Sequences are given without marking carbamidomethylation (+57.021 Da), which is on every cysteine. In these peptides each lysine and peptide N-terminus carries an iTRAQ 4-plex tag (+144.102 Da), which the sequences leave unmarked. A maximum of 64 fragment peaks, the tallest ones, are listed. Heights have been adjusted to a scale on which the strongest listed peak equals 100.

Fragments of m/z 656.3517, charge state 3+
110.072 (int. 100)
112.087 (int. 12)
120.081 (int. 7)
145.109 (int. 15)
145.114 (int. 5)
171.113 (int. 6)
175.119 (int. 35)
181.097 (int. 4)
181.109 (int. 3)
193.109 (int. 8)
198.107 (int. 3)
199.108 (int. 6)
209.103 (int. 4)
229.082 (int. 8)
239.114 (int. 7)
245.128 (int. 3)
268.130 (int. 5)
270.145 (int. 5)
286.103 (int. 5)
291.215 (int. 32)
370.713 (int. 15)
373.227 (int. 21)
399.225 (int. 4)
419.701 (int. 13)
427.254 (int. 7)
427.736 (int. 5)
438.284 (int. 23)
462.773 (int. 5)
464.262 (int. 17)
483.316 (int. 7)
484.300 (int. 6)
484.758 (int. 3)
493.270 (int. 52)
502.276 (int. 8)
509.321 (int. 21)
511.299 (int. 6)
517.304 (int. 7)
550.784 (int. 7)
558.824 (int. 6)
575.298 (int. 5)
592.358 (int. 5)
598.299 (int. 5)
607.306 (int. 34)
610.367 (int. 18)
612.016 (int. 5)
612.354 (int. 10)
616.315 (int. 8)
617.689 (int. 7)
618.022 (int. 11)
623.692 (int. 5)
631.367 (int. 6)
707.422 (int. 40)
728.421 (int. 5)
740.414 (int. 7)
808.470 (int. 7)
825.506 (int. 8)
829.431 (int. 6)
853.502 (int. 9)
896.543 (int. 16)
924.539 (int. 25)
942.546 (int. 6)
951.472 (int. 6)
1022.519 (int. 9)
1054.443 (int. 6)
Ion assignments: {"imm. H": 110.07, "imm. R-NH3": 112.09, "imm. F": 120.08, "cleaved tag": 145.11, "int TP-CO": 171.11, "int TP-H2O": 181.10, "int AH-CO": 181.11, "int TP": 199.11, "int AH": 209.10, "int HT": 239.11, "int PTA": 270.15, "y1": 291.22, "b5-H3PO4++": 370.71, "b5++": 419.70, "b6-H3PO4++": 427.25, "y2": 438.28, "b7-H3PO4++": 462.77, "y7-H2O++": 464.26, "b3-H3PO4": 483.32, "y3": 509.32, "y4-H2O": 592.36, "y4": 610.37, "b4-H3PO4": 612.35, "precursor-H3PO4+++": 623.69, "y5": 707.42, "b5-H3PO4": 740.41, "y6": 808.47, "b6-H3PO4": 853.50, "b7-H3PO4": 924.54, "b6": 951.47, "b7": 1022.52}
Rank 1: RLS[+79.9663]EQLAHTPTAFK 0.99
PTMs: phosphorylation on S3
Chemical formula: C79[13C]6H140N23[15N]2O26P
Explained intensity: 58%
Neutral mass: 1966.033 Da

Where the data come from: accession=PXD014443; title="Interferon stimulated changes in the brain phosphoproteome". The biological material was derived from Mus musculus. The peptides come from proteins digested with trypsin. The experiment used Q Exactive as its mass spectrometer.